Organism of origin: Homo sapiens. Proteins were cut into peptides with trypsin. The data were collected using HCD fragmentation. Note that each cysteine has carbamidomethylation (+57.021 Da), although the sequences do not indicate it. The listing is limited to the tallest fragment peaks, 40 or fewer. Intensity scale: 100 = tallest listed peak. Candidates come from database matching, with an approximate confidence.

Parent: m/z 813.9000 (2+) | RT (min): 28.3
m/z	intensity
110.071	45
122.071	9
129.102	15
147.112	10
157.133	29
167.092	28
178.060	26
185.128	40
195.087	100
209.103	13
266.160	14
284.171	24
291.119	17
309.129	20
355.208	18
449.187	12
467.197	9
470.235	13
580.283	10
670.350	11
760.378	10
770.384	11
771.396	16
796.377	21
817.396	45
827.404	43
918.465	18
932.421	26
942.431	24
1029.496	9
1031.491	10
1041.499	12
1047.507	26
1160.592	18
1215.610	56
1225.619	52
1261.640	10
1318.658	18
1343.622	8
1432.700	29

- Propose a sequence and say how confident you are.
  GHNGTIEFTSLDAHK
ID confidence: strong, 90%

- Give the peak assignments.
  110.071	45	immonium H
122.071	9	?
129.102	15	y1-H2O
147.112	10	y1
157.133	29	?
167.092	28	a2
178.060	26	?
185.128	40	?
195.087	100	b2
209.103	13	internal AH
266.160	14	y2-H2O
284.171	24	y2
291.119	17	b3-H2O
309.129	20	b3
355.208	18	y3
449.187	12	b5-H2O
467.197	9	b5
470.235	13	y4
580.283	10	b6
670.350	11	y6
760.378	10	?
770.384	11	?
771.396	16	y7
796.377	21	?
817.396	45	?
827.404	43	?
918.465	18	y8
932.421	26	?
942.431	24	?
1029.496	9	y9-H2O
1031.491	10	?
1041.499	12	?
1047.507	26	y9
1160.592	18	y10
1215.610	56	?
1225.619	52	?
1261.640	10	y11
1318.658	18	y12
1343.622	8	b13
1432.700	29	y13

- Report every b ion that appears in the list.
  b2, b3, b5, b6 and b13.

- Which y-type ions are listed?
  y1, y2, y3, y4, y6, y7, y8, y9, y10, y11, y12 and y13.

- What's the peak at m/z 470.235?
  It is y4 at m/z 470.235: the last 4 residues (DAHK), charge 1+.